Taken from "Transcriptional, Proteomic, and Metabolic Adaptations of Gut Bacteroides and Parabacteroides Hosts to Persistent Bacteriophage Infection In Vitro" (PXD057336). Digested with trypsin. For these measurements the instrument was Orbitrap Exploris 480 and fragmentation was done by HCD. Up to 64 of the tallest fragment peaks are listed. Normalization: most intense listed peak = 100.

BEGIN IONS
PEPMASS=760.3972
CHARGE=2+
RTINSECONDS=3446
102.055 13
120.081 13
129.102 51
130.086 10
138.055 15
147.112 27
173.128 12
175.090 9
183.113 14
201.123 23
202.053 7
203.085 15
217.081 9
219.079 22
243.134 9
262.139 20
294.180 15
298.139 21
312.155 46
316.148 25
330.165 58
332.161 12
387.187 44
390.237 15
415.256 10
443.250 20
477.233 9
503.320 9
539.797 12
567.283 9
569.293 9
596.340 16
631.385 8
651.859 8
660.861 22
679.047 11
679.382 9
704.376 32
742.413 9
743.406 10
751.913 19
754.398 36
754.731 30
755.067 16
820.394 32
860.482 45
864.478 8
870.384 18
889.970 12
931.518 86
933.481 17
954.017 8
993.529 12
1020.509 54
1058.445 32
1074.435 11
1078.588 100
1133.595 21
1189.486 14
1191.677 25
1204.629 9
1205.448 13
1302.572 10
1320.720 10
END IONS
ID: DSLAISIGTSHGAYK, probability 90%
Mods: none; Formula: C66H106N18O23; Mass error: +7.9 ppm; Intensity explained: 24%; Cleavages seen: 6 of 14; Termini: one end was not made by the enzyme
Annotated peaks: 1020.51 y10, 129.10 y1-H2O, 387.19 b4, 820.39 y8, 147.11 y1, 316.15 b3, 298.14 b3-H2O, 1133.60 y11, 933.48 y9, 130.09 y1-NH3, 569.29 b6-H2O, 1204.63 y12